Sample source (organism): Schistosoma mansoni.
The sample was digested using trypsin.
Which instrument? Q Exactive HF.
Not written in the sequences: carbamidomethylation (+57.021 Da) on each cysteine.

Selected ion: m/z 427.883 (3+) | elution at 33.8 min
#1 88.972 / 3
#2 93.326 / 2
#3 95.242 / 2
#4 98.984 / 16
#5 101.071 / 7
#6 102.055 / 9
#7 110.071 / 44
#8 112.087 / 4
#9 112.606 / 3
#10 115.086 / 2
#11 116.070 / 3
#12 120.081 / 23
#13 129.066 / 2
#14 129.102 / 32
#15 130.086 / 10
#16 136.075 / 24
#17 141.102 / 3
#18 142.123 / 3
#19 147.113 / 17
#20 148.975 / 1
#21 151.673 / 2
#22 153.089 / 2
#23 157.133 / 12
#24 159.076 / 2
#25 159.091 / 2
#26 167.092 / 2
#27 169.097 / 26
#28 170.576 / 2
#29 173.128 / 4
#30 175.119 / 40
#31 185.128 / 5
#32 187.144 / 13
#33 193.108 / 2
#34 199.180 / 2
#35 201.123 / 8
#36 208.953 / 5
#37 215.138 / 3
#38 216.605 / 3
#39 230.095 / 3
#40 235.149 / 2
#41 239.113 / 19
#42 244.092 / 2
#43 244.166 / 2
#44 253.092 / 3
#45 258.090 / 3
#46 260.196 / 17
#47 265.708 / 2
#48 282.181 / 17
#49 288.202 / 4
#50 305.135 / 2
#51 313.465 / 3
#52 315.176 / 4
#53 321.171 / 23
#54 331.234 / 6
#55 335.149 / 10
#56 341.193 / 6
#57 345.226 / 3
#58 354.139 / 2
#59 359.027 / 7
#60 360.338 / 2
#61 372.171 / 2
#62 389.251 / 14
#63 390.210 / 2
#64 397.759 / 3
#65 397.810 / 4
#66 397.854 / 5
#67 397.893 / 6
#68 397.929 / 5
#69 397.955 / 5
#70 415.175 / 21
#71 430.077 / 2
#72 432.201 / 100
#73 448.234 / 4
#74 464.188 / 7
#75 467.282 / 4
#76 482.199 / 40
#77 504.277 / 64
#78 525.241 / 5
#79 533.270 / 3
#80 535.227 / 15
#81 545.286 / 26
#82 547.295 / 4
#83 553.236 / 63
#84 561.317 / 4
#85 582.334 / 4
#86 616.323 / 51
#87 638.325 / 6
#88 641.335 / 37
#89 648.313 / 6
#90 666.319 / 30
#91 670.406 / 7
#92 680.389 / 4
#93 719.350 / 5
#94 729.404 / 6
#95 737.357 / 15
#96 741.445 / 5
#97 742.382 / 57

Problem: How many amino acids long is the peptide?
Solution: It has 11 residues.

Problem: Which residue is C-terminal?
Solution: R, arginine.

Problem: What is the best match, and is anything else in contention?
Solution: HTQDALALPCR
Assignment confidence: near certain

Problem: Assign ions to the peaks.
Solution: 175.119 -> y1 +R; 335.149 -> y2 +C; 432.201 -> y3 +P; 216.605 -> y3^2; 545.286 -> y4 +L; 616.323 -> y5 +A; 729.404 -> y6 +L; 239.113 -> b2 +HT; 482.199 -> b4 +QD; 553.236 -> b5 +A; 666.319 -> b6 +L; 737.357 -> b7 +A; 415.175 -> y3-NH3; 464.188 -> b4-H2O; 535.227 -> b5-H2O; 648.313 -> b6-H2O; 719.350 -> b7-H2O; 525.241 -> a5; 638.325 -> a6; 157.133 -> internal AL-CO; 185.128 -> internal AL; 230.095 -> internal PC-CO; 244.092 -> internal QD; 258.090 -> internal PC; 282.181 -> internal ALP; 101.071 -> imm. Q; 110.071 -> imm. H; 112.087 -> imm. R-NH3

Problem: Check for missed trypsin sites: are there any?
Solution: Count: 0.

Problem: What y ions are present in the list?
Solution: y1, y2, y3, y4, y5 and y6.

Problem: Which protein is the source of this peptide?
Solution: SH2 domain-containing protein (A0A5K4FAP3), residues 1754 to 1764 (not unique: other genes encoding it, 1).

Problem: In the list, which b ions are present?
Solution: b2, b4, b5, b6 and b7.